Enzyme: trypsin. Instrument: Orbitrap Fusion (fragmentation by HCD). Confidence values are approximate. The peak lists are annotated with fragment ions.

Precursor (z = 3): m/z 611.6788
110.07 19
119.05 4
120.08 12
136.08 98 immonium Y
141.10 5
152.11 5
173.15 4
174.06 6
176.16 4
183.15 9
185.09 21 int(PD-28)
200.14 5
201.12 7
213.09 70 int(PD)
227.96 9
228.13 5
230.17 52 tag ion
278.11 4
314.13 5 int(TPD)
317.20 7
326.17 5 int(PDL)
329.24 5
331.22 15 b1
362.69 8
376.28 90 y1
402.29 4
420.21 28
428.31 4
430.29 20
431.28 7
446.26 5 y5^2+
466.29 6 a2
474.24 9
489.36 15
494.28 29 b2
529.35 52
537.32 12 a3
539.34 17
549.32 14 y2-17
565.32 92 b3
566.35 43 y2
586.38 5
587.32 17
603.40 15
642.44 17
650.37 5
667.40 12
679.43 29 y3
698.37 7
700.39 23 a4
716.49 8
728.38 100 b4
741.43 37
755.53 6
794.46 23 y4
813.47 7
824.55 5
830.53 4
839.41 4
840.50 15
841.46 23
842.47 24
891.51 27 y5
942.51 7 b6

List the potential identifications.
(tmt)-TYAYLTPDLW(kyn)K(tmt)
Match probability: 0.90

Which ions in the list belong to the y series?
y1, y2, y3, y4 and y5.

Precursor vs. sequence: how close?
theoretical_mz=611.6781; error=+1.1 ppm.